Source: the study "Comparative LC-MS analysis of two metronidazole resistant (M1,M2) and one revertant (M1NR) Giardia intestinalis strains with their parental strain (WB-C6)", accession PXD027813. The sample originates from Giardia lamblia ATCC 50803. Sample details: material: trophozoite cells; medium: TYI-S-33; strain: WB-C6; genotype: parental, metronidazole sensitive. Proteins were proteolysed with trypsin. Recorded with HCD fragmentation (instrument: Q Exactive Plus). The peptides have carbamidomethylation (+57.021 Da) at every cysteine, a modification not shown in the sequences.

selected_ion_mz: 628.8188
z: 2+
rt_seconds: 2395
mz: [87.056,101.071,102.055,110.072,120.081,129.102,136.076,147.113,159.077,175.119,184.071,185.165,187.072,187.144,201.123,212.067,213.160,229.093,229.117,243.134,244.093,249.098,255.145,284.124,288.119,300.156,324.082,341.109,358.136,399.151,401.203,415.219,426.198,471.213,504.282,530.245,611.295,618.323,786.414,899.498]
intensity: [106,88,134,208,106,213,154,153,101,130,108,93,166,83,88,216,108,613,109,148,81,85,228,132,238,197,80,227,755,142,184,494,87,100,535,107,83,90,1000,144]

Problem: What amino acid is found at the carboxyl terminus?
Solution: K, lysine.

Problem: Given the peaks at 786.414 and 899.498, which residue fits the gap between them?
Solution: The separation is 113.084, consistent with leucine or isoleucine (L/I) at residue mass 113.084.

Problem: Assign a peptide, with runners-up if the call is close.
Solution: NNEIPANPPYK
Match confidence: very high, 99%

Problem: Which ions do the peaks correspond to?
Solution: y1 (147.113), y4 (504.282), y5 (618.323), y7 (786.414), y8 (899.498), b2 (229.093), b3 (358.136), y1-H2O (129.102), b2-NH3 (212.067), b3-NH3 (341.109), a1 (87.056), int. EI (243.134), int. NE (244.093), imm E (102.055), imm Y (136.076)

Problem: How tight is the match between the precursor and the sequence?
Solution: Calc. m/z 628.8171, error +2.7 ppm.